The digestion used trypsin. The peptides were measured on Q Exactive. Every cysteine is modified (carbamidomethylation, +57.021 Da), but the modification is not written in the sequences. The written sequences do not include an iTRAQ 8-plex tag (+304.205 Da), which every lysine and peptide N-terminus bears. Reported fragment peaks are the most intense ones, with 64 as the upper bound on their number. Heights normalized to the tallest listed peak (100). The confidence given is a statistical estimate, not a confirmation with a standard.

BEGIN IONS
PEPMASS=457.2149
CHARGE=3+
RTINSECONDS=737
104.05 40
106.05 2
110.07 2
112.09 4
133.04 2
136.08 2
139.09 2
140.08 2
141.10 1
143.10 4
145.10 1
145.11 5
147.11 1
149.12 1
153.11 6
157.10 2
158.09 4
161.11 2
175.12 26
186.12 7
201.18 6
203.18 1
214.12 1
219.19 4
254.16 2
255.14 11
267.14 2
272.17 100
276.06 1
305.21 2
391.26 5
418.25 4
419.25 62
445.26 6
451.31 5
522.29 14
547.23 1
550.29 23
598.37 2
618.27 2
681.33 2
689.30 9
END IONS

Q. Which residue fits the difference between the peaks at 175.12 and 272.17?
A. Subtraction gives 97.05, which matches the residue mass of proline (P) (97.05).

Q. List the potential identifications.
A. NMMAACDPR, high

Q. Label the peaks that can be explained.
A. y2 (272.17); b1 (419.25); imm M (104.05); y1 (175.12); b2 (550.29); a2 (522.29); y2-NH3 (255.14); y6 (689.30); a1 (391.26); imm R-NH3 (112.09); y1-NH3 (158.09); b3 (681.33); y5 (618.27); y2-H2O (254.16); imm C(cam) (133.04); int. CD (276.06); y4 (547.23)

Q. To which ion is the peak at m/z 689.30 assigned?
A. m/z 689.30 is labelled y6, which refers to the last 6 residues (AACDPR), charge 1+.

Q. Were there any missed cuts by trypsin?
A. No, none.

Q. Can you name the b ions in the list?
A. b1, b2 and b3.